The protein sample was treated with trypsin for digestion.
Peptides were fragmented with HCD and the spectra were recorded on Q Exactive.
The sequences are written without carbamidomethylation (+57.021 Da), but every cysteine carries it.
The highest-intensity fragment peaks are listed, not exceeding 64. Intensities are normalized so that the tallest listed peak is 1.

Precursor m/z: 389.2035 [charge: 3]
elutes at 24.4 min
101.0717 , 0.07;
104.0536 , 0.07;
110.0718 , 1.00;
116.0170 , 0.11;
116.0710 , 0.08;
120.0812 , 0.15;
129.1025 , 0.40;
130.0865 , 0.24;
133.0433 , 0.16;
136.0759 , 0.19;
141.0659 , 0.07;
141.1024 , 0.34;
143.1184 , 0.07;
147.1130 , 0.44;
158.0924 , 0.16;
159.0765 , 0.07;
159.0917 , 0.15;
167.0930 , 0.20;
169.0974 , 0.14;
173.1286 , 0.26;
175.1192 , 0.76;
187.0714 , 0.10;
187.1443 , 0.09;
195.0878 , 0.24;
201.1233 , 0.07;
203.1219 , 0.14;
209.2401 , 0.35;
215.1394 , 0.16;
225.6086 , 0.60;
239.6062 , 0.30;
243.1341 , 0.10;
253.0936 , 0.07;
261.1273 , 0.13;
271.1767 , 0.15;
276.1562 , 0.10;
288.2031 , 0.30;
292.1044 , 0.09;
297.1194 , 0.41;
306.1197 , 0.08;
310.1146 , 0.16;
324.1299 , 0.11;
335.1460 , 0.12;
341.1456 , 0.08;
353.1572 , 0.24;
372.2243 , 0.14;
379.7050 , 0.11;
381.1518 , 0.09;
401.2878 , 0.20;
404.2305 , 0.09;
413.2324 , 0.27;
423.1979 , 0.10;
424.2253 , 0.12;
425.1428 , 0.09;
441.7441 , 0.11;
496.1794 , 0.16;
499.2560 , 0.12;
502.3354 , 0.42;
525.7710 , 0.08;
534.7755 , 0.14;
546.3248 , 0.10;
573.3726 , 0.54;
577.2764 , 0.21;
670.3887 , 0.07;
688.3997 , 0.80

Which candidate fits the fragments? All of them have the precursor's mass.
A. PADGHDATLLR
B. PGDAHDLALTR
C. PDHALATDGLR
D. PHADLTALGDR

A
Matched b and y ions per candidate: 14 for A, 8 for B, 3 for C and 2 for D.

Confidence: almost certain, 99%
Assignments:
  175.1192 y1
  288.2031 y2
  401.2878 y3
  502.3354 y4
  573.3726 y5
  688.3997 y6
  413.2324 y7 2+
  441.7441 y8 2+
  499.2560 y9 2+
  534.7755 y10 2+
  169.0974 b2
  341.1456 b4
  239.6062 b5 2+
  297.1194 b6 2+
  158.0924 y1-NH3
  271.1767 y2-NH3
  670.3887 y6-H2O
  404.2305 y7-H2O 2+
  525.7710 y10-H2O 2+
  141.1024 a2
  159.0765 int(AD-CO)
  167.0930 int(GH-CO)
  187.0714 int(AD)
  187.1443 int(TL-CO)
  195.0878 int(GH)
  215.1394 int(TL)
  253.0936 int(HD)
  310.1146 int(DGH)
  324.1299 int(HDA)
  381.1518 int(ADGH)
  425.1428 int(DGHD)
  110.0718 immonium H